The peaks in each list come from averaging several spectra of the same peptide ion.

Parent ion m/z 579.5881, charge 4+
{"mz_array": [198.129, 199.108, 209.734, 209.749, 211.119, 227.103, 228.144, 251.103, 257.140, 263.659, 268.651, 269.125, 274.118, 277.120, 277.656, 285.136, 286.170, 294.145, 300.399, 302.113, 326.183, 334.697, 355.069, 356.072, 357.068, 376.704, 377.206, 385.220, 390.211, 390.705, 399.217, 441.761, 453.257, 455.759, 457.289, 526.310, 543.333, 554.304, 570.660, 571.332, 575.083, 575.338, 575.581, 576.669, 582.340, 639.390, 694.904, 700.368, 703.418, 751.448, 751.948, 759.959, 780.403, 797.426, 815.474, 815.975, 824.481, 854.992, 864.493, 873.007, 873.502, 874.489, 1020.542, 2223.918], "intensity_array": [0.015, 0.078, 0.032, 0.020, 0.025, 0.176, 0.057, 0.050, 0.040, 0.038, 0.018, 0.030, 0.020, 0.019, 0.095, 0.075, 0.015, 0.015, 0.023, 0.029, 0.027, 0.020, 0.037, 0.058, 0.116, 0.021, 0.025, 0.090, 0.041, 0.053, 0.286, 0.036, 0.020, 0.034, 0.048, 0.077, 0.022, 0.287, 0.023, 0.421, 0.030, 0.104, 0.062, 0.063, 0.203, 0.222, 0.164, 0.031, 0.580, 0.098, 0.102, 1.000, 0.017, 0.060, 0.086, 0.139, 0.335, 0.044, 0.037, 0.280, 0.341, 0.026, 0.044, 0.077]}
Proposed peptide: ARKTNPEIQSTLRKRLYLQ (90%)
Molecular formula: C101H175N33O29 | Calculated mass: 2314.3233 Da | Intensity explained: 82% | Bonds covered: 7 of 18 | Protein: Caspase-14 (CASP14, P31944) | Residues: 224-242 | Species: Homo sapiens | Stretches of unproven order: A1-R2, K3-T4, S10-Q19
Explained peaks: y10(2+) 639.390, y11(2+) 703.418, y12(2+) 759.959, y13(2+) 824.481, y14(2+) 873.007, y14(3+) 582.340, b2 228.144, b4 457.289, b5 571.332, b5(2+) 286.170, b6(2+) 334.697, b7 797.426, b7(2+) 399.217, b8(2+) 455.759, y11-17(2+) 694.904, y12-17(2+) 751.448, y13-18(2+) 815.474, y13-17(2+) 815.975, y14-17(2+) 864.493, b2-17 211.119, b5-17 554.304, b5-17(2+) 277.656, b6-17(2+) 326.183, b7-17 780.403, b7-18(2+) 390.211, b7-17(2+) 390.705, a5 543.333, precursor-18(4+) 575.083, precursor-17(4+) 575.338, PE-28 internal 199.108, PE internal 227.103, precursor-17(4+) 13C 575.581, y12-17(2+) 13C 751.948, y14(2+) 13C 873.502

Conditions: organism=Homo sapiens. Frag. method: HCD.